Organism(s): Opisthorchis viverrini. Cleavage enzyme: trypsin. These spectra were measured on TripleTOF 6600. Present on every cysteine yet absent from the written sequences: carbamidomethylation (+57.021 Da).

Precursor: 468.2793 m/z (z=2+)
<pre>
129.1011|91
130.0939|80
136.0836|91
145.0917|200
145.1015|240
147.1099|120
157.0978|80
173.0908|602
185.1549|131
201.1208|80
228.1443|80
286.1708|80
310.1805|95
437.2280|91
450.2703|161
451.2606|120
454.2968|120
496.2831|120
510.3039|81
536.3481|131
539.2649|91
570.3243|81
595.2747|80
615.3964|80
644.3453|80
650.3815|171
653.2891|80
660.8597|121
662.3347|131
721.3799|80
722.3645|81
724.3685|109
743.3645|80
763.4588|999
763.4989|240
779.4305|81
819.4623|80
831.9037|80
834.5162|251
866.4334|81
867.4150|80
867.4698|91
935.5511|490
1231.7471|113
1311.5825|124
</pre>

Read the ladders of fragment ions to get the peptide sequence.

Precursor record: m/z 468.2793 | charge 2+ | neutral mass 934.544 Da.

The y-ion series, read from the C-terminus, with a start of 19.018 (water plus a proton):
y1 147.1099: +128.0921 = K
y2 310.1805: +163.0706 = Y
y4 536.3481: +226.1676 = tentatively L/I + L/I
y5 650.3815: +114.0334 = N
y6 763.4588: +113.0773 = L/I
Remainder from the last y ion to MH+: 172.09 = a gap, perhaps A + T

With a proton (1.007) as the starting point, the b ladder from the N-terminus reads:
b2 173.0908: +172.0835 = a gap, perhaps A + T
b3 286.1708: +113.0800 = L/I

Partial sequence: [172.0835 Da]LN[226.1676 Da]YK. I and L are not distinguished.

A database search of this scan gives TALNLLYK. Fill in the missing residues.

- TA: calculated 172.085, observed 172.0835
- LL: calculated 226.168, observed 226.1676
Calculated mass 934.549 Da; observed 934.544 Da.

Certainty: 99%
Identified fragments: 129.1011 (y1-H2O+), 147.1099 (y1+), 173.0908 (b2+), 286.1708 (b3+), 310.1805 (y2+), 454.2968 (internal LNLL), 496.2831 (b5-NH3+), 536.3481 (y4+), 650.3815 (y5+), 763.4588 (y6+), 834.5162 (y7+), 935.5511 (prec+)